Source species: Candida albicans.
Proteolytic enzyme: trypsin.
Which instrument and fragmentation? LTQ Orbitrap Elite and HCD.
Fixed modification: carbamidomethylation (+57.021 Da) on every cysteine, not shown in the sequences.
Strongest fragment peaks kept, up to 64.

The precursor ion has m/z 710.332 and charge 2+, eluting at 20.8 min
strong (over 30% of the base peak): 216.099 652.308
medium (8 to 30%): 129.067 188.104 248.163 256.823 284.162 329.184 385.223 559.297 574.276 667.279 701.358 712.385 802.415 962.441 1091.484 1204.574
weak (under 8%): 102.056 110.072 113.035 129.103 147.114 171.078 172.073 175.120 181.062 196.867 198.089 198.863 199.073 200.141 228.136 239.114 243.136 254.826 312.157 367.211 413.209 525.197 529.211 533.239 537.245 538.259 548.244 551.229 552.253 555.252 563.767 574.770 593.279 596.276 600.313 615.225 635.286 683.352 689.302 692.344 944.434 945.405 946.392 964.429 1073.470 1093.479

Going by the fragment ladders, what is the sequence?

With m/z 710.332 and charge 2+, the precursor has a neutral mass of 1418.649 Da.

y series read C-terminus first; origin at water plus a proton (19.018):
y1 147.114: +128.096 = K
y2 248.163: +101.049 = T
y3 385.223: +137.060 = H
y5 600.313: +215.090 = a mass that would fit N + T, or Q + S
y6 701.358: +101.045 = T
y7 802.415: +101.057 = T
y8 962.441: +160.026 = C(+57.02)
y9 1091.484: +129.043 = E
y10 1204.574: +113.090 = L/I
Gap between the last y ion and the whole peptide (MH+): 215.08 = a mass that would fit N + T, or Q + S

b series from the N-terminal end, starting value H+ (1.007):
b2 216.099: +215.092 = a mass that would fit N + T, or Q + S
b3 329.184: +113.085 = L/I

Reading, N- to C-terminus: [215.092]LECTT[215.090]HTK (unresolved stretches are given as masses). Leu and Ile weigh the same, so both are written L.

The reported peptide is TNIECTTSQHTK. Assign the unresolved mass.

215.092 = TN (calculated 215.091)
215.090 = SQ (calculated 215.091)
Total: 1418.646 Da calculated, 1418.649 Da from the precursor.

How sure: 0.99
Peak annotations:
102.056,imm E
110.072,imm H
129.103,y1-H2O
147.114,y1
188.104,a2
198.089,b2-H2O
199.073,b2-NH3
200.141,NI-CO internal
216.099,b2
228.136,NI internal
239.114,HT internal
243.136,IE internal
248.163,y2
312.157,b3-NH3
329.184,b3
367.211,y3-H2O
385.223,y3
537.245,y9-H2O²⁺
600.313,y5
683.352,y6-H2O
701.358,y6
802.415,y7
944.434,y8-H2O
962.441,y8
1073.470,y9-H2O
1091.484,y9
1204.574,y10